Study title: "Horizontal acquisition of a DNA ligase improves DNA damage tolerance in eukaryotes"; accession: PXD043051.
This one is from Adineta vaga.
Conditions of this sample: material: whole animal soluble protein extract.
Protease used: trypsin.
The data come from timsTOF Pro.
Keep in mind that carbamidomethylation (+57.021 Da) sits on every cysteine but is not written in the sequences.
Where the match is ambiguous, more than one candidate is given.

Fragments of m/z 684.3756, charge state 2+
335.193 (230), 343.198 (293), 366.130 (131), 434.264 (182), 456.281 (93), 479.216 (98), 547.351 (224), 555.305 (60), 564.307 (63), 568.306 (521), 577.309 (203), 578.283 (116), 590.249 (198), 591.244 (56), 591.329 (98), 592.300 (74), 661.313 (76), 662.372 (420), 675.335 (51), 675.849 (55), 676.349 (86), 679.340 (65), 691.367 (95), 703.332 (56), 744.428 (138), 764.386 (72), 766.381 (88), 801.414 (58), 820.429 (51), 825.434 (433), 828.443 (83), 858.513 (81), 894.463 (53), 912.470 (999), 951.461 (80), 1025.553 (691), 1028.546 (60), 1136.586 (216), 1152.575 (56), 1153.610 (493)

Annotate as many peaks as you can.
335.193 (y3 +TSK); 434.264 (y4 +V); 547.351 (y5 +L); 662.372 (y6 +D); 825.434 (y7 +Y); 912.470 (y8 +S); 1025.553 (y9 +L); 1153.610 (y10 +Q); 577.309 (y10++); 343.198 (b3 +TLQ); 456.281 (b4 +L); 894.463 (y8-H2O); 1136.586 (y10-NH3); 568.306 (y10-H2O++); 366.130 (int(SYD)); 479.216 (int(LSYD))

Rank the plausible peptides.
TLQLSYDLVTSK (99%)

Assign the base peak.
m/z 912.470 is due to y8, that is, the last 8 residues (SYDLVTSK), charge 1+.

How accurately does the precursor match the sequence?
The m/z should be 684.3745 in theory, so the error is +1.6 ppm.